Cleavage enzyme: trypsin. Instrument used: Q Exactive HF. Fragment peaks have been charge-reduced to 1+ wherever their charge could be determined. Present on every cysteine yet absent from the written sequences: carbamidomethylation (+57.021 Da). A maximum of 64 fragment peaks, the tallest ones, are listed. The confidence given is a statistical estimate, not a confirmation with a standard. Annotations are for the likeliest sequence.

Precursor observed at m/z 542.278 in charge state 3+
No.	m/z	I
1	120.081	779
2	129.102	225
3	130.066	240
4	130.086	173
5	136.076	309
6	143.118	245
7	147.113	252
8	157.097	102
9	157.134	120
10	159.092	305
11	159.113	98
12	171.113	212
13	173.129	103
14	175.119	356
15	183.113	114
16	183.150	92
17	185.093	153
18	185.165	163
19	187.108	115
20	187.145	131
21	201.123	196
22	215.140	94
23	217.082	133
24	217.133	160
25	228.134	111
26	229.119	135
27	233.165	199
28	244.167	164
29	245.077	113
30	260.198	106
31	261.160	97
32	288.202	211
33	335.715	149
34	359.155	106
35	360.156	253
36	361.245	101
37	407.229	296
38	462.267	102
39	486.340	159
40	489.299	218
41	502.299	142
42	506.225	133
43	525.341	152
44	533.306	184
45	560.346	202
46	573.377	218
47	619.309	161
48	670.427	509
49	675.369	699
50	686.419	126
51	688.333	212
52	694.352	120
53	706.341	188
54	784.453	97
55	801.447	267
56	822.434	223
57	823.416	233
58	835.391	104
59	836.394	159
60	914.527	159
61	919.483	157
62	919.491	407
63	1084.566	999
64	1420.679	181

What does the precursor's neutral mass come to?
The neutral mass is 1623.812 Da, from (m/z − 1.00728) × 3.

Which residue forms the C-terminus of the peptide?
Lysine, i.e. K.

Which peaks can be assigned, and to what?
120.081 = immonium F, 675.369 = y7, 919.491 = y9, 360.156 = internal PFD, 147.113 = y1, 129.102 = y1-H2O, 822.434 = y8, 489.299 = y5, 688.333 = b6-H2O, 560.346 = y6, 706.341 = b6, 130.086 = y1-NH3, 619.309 = b5, 506.225 = b4, 359.155 = b3, 260.198 = y2, 361.245 = y3

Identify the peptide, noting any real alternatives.
DKDFISPFDAGATIK [firm, 99%]

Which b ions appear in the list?
b3, b4, b5 and b6.

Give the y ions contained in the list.
y1, y2, y3, y5, y6, y7, y8 and y9.